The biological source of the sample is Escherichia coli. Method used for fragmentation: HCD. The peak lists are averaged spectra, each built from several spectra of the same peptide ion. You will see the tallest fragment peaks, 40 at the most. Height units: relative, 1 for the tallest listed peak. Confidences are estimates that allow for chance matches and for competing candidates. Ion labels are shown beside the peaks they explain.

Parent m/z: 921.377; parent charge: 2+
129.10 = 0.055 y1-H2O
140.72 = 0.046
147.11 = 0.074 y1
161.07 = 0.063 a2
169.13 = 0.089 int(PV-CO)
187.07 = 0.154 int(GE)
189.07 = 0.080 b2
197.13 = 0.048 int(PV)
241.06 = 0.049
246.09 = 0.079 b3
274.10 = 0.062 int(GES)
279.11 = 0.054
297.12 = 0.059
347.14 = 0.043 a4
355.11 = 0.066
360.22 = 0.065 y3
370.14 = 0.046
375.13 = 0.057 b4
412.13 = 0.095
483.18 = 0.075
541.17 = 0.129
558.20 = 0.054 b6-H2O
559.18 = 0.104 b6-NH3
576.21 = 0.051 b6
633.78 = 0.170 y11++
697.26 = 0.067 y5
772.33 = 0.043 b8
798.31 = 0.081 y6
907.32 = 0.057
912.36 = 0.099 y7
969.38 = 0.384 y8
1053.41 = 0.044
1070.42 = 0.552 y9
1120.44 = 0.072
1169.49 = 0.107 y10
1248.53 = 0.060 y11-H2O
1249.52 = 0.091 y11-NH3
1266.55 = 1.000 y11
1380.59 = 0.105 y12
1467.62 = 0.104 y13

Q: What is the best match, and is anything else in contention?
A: GMGESNPVTGNTC(cys)DNVK
Match probability: 0.99

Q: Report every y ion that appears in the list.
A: y1, y3, y5, y6, y7, y8, y9, y10, y11, y12 and y13.